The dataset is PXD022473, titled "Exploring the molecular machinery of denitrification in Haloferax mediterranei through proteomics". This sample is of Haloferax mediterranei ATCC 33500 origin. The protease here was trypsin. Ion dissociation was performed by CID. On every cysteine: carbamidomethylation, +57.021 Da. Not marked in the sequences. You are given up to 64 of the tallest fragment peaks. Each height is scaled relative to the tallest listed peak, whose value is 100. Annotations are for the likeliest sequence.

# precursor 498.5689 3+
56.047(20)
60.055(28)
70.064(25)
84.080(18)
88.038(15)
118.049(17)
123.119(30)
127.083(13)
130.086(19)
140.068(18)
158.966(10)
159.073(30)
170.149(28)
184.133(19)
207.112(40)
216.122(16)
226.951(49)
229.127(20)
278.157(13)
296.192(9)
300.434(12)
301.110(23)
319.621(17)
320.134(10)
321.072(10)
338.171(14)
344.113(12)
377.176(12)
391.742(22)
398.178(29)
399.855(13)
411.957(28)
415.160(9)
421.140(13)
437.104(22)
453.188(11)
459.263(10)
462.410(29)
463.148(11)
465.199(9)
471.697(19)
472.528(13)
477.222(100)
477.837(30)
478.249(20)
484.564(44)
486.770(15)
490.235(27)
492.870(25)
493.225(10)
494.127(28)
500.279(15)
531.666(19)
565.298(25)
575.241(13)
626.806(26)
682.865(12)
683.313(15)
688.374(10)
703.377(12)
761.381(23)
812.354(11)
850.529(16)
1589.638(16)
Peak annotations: none made
Hits: unknown